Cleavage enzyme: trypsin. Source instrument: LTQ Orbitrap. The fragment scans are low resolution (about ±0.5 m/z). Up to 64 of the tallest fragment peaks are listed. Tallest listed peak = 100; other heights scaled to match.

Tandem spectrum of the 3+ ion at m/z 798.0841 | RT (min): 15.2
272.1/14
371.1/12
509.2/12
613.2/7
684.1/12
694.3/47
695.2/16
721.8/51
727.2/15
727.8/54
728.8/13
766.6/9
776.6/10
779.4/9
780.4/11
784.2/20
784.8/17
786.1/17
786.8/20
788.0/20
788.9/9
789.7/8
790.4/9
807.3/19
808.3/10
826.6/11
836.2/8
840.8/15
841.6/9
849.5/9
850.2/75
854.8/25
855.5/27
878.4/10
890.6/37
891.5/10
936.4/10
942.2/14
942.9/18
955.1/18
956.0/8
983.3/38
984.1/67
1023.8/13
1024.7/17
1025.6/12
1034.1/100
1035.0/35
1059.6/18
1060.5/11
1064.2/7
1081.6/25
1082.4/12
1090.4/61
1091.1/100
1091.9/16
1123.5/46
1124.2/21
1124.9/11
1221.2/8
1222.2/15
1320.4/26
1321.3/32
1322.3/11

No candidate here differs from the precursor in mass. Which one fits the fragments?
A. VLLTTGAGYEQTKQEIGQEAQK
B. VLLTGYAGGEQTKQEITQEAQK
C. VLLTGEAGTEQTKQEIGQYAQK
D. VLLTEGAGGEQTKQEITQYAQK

C fits best. Number of matched b and y ions: 8 for A, 9 for B, 21 for C and 14 for D.

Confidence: 99%
What each peak is:
509.2	y4
613.2	b6
694.3	y6
695.2	y6 iso1
727.8	y20^3
790.4	y7-NH3
807.3	y7
808.3	y7 iso1
826.6	y14^2
850.2	b16^2
878.4	b17^2
890.6	y16^2
936.4	y8
942.9	b18^2
955.1	y17^2
983.3	y18^2
1034.1	y19^2
1059.6	b20^2
1064.2	y9
1081.6	b11-H2O or y20-H2O^2
1090.4	y20^2
1123.5	b21^2